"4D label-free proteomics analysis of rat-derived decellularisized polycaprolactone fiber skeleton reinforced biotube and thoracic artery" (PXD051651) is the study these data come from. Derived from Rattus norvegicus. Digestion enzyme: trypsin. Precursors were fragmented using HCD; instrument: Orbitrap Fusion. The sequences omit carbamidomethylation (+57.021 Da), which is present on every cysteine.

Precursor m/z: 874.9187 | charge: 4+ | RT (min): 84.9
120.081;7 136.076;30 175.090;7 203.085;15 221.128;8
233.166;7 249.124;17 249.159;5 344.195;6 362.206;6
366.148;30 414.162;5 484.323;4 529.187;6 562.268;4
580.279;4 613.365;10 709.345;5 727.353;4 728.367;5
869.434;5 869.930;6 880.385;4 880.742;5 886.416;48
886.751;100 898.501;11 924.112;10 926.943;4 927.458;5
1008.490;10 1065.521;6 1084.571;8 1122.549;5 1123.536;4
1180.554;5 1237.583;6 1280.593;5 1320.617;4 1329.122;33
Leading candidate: MAYLTFIPSNDDIYDCKVEHWGLDEPVLR (0.99)
Elemental formula: C158H234N38O48S2 | Calculated monoisotopic mass: 3495.6479 Da | Error: -0.6 ppm | Share of listed intensity explained: 89% | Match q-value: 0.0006 | Observed mass: 3495.646 Da | Order not fixed by the main ion series: M1-A2, L4-T5, S9-D11, D12-I13, C16-H20, G22-D24, P26-R29
Interpreted peaks: 120.081 imm(F); 136.076 imm(Y); 175.090 a(2); 203.085 b(2); 221.128 int. TF-CO; 249.124 int. TF; 344.195 int. LTF-H2O; 362.206 int. LTF; 366.148 b(3); 414.162 int. PSND; 484.323 y(4); 529.187 int. PSNDD; 562.268 b(5)-H2O; 580.279 b(5); 613.365 y(5); 709.345 b(6)-H2O; 727.353 b(6); 869.434 y(14)^2; 869.930 y(14)^2 13C; 886.416 y(22)^3; 886.751 y(22)^3 13C; 898.501 y(8); 924.112 y(23)^3; 926.943 y(15)^2; 1008.490 y(16)^2; 1084.571 y(9); 1122.549 y(18)^2; 1280.593 y(21)^2; 1320.617 y(22)-NH3^2; 1329.122 y(22)^2